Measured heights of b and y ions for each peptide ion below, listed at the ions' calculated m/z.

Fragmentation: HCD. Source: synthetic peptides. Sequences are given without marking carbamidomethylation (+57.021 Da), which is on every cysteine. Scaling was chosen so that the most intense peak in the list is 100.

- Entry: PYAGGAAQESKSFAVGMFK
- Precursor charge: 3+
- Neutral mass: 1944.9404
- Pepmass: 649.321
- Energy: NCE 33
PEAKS
147.113=87.8 (y1)
261.123=73.3 (b2)
294.181=58.9 (y2)
332.160=26.0 (b3)
389.182=5.0 (b4)
425.222=13.9 (y3)
482.243=54.5 (y4)
517.241=17.3 (b6)
581.312=27.9 (y5)
588.278=7.5 (b7)
652.349=24.4 (y6)
679.842=7.8 (y12 2+)
715.361=7.4 (y13 2+)
779.390=21.9 (y15 2+)
799.417=28.8 (y7)
807.901=53.2 (y16 2+)
843.419=100.0 (y17 2+)
886.449=45.7 (y8)
924.951=40.8 (y18 2+)
1014.544=8.8 (y9)
1101.576=25.8 (y10)
1230.619=31.2 (y11)
1358.677=14.2 (y12)
//

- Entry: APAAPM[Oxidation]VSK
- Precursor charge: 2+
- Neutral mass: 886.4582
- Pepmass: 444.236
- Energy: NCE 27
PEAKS
147.113=21.5 (y1)
169.097=34.2 (b2)
240.134=13.2 (b3)
289.154=6.4 (y5 2+)
311.171=7.9 (b4)
408.718=100.0 (y8 2+)
577.301=29.2 (y5)
648.339=13.5 (y6)
719.376=44.7 (y7)
816.428=5.7 (y8)
//

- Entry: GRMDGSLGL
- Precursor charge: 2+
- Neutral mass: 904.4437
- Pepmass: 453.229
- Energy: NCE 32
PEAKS
132.102=84.8 (y1)
189.123=94.1 (y2)
214.130=5.7 (b2)
302.207=3.3 (y3)
302.629=1.1 (b6 2+)
345.170=5.4 (b3)
460.197=33.5 (b4)
517.219=12.3 (b5)
604.251=100.0 (b6)
692.328=1.2 (y7)
717.335=56.3 (b7)
774.356=79.5 (b8)
//

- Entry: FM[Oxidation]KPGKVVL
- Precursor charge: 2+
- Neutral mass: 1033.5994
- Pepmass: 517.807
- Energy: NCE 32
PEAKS
132.102=16.0 (y1)
231.170=48.2 (y2)
295.111=55.6 (b2)
353.191=10.9 (b6 2+)
402.725=49.0 (b7 2+)
423.206=8.6 (b3)
444.273=16.3 (y8 2+)
452.260=47.4 (b8 2+)
458.334=3.6 (y4)
515.355=8.9 (y5)
612.408=100.0 (y6)
705.375=16.3 (b6)
740.503=76.2 (y7)
804.444=32.2 (b7)
887.538=7.4 (y8)
903.512=6.3 (b8)
//

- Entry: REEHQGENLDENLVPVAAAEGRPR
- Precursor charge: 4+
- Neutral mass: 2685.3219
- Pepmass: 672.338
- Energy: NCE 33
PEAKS
175.119=5.2 (y1)
243.151=2.6 (y4 2+)
272.172=5.3 (y2)
276.630=2.7 (b4 2+)
286.151=2.8 (b2)
340.659=13.2 (b5 2+)
341.861=3.2 (y10 3+)
369.170=10.9 (b6 2+)
378.709=1.8 (y7 2+)
414.228=5.6 (y8 2+)
415.194=8.3 (b3)
433.691=20.5 (b7 2+)
463.762=2.1 (y9 2+)
485.294=3.4 (y4)
490.713=45.0 (b8 2+)
512.288=100.0 (y10 2+)
547.255=19.3 (b9 2+)
552.253=24.9 (b4)
561.823=29.3 (y11 2+)
604.768=26.7 (b10 2+)
618.365=14.7 (y12 2+)
644.313=2.6 (b17 3+)
669.289=16.4 (b11 2+)
675.386=21.5 (y13 2+)
680.311=9.4 (b5)
685.374=2.7 (y6)
726.311=31.3 (b12 2+)
739.907=24.1 (y14 2+)
756.411=4.1 (y7)
782.853=15.6 (b13 2+)
797.421=39.4 (y15 2+)
827.448=5.1 (y8)
832.387=4.6 (b14 2+)
853.963=10.9 (y16 2+)
866.375=5.1 (b7)
910.984=10.2 (y17 2+)
975.506=2.0 (y18 2+)
980.418=4.4 (b8)
1004.016=7.3 (y19 2+)
1023.569=15.8 (y10)
1093.502=2.4 (b9)
1208.529=2.2 (b10)
//

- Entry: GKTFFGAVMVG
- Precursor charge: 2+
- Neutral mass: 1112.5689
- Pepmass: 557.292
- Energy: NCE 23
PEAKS
175.108=47.1 (y2)
186.124=9.5 (b2)
287.171=0.7 (b3)
306.148=11.6 (y3)
404.721=7.0 (b8 2+)
405.217=4.3 (y4)
434.240=3.5 (b4)
470.241=14.3 (b9 2+)
476.254=0.5 (y5)
519.776=6.3 (b10 2+)
528.781=2.1 (y10 2+)
533.275=1.4 (y6)
581.308=6.9 (b5)
638.330=1.2 (b6)
680.344=2.1 (y7)
709.367=9.6 (b7)
808.435=44.4 (b8)
827.412=0.4 (y8)
928.460=0.4 (y9)
939.476=100.0 (b9)
1038.544=0.4 (b10)
//

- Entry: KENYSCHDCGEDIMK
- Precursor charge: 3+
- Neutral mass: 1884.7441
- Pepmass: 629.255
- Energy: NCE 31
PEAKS
147.113=62.3 (y1)
278.153=41.9 (y2)
391.237=18.8 (y3)
506.264=4.9 (y4)
517.703=22.3 (b8 2+)
552.726=13.6 (y9 2+)
676.257=6.2 (y11 2+)
748.264=100.0 (b12 2+)
757.789=6.5 (y12 2+)
782.314=11.8 (b6)
814.811=24.3 (y13 2+)
852.359=18.8 (y7)
870.327=14.3 (b14 2+)
879.332=16.9 (y14 2+)
967.386=15.0 (y8)
//

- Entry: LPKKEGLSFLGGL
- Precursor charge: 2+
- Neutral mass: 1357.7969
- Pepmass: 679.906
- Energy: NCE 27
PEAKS
132.102=12.5 (y1)
189.123=13.1 (y2)
211.144=10.6 (b2)
246.145=16.7 (y3)
339.239=6.5 (b3)
359.229=17.9 (y4)
383.745=0.9 (b7 2+)
427.261=1.4 (b8 2+)
467.334=3.2 (b4)
500.795=45.4 (b9 2+)
506.297=6.6 (y5)
557.337=66.8 (b10 2+)
574.837=22.5 (y11 2+)
585.848=37.7 (b11 2+)
593.329=7.0 (y6)
596.377=5.5 (b5)
614.358=42.2 (b12 2+)
623.364=100.0 (y12 2+)
653.398=6.7 (b6)
706.413=1.2 (y7)
763.435=3.2 (y8)
766.482=15.7 (b7)
853.514=7.1 (b8)
892.477=2.2 (y9)
1000.583=23.0 (b9)
1020.572=11.1 (y10)
1113.667=16.7 (b10)
1148.667=12.3 (y11)
1170.688=4.4 (b11)
1227.710=3.3 (b12)
1245.720=6.9 (y12)
//

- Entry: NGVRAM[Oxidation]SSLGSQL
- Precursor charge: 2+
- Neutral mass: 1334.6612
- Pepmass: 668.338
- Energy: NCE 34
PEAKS
132.102=23.0 (y1)
172.072=21.4 (b2)
260.160=37.0 (y2)
271.140=19.5 (b3)
323.160=9.3 (b6 2+)
347.193=11.2 (y3)
410.193=13.6 (b8 2+)
427.241=29.5 (b4)
495.245=12.7 (b10 2+)
538.761=8.6 (b11 2+)
645.314=39.2 (b6)
732.346=26.4 (b7)
819.378=99.5 (b8)
932.462=100.0 (b9)
989.483=74.5 (b10)
1076.515=51.8 (b11)
1204.574=16.3 (b12)
//

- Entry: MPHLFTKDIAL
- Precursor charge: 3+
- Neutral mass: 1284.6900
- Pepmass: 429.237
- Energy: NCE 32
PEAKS
132.102=100.0 (y1)
203.139=22.7 (y2)
366.159=30.2 (b3)
479.243=14.7 (b4)
485.744=21.2 (b8 2+)
529.306=23.9 (y9 2+)
542.286=4.0 (b9 2+)
559.345=4.8 (y5)
577.832=19.4 (y10 2+)
626.312=10.9 (b5)
660.393=9.9 (y6)
727.360=6.0 (b6)
807.461=10.0 (y7)
855.455=8.1 (b7)
920.545=10.2 (y8)
970.482=11.7 (b8)
//

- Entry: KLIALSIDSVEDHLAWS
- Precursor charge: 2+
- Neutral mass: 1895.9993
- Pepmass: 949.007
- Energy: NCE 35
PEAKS
242.186=48.8 (b2)
292.129=22.2 (y2)
355.270=86.7 (b3)
426.307=81.0 (b4)
539.392=80.4 (b5)
613.309=32.5 (y5)
626.424=23.6 (b6)
711.385=100.0 (b13 2+)
728.336=13.8 (y6)
739.508=20.0 (b7)
767.927=41.2 (b14 2+)
803.446=40.6 (b15 2+)
854.535=22.6 (b8)
857.379=7.2 (y7)
941.567=10.1 (b9)
1040.635=14.2 (b10)
1043.479=13.7 (y9)
1158.506=10.3 (y10)
1169.678=9.8 (b11)
1271.590=5.8 (y11)
1284.705=74.6 (b12)
1358.622=14.5 (y12)
//

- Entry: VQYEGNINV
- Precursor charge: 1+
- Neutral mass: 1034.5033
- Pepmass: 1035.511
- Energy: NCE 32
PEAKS
228.134=100.0 (b2)
232.129=11.5 (y2)
345.213=5.7 (y3)
391.198=33.8 (b3)
459.256=7.3 (y4)
520.240=13.5 (b4)
577.262=45.7 (b5)
645.320=4.5 (y6)
691.305=22.2 (b6)
804.389=28.6 (b7)
808.384=5.4 (y7)
918.432=3.0 (b8)
//

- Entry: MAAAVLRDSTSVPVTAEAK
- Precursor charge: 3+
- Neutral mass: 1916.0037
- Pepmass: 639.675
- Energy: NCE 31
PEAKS
147.113=53.4 (y1)
203.085=35.3 (b2)
218.150=19.0 (y2)
274.122=19.0 (b3)
358.203=38.9 (y7 2+)
418.230=13.8 (y4)
519.277=26.4 (y5)
715.398=100.0 (y7)
737.399=29.8 (y14 2+)
786.933=30.3 (y15 2+)
822.452=31.6 (y16 2+)
850.438=7.9 (b17 2+)
857.970=72.5 (y17 2+)
893.489=48.0 (y18 2+)
1103.551=14.3 (b11)
1202.620=10.7 (b12)
//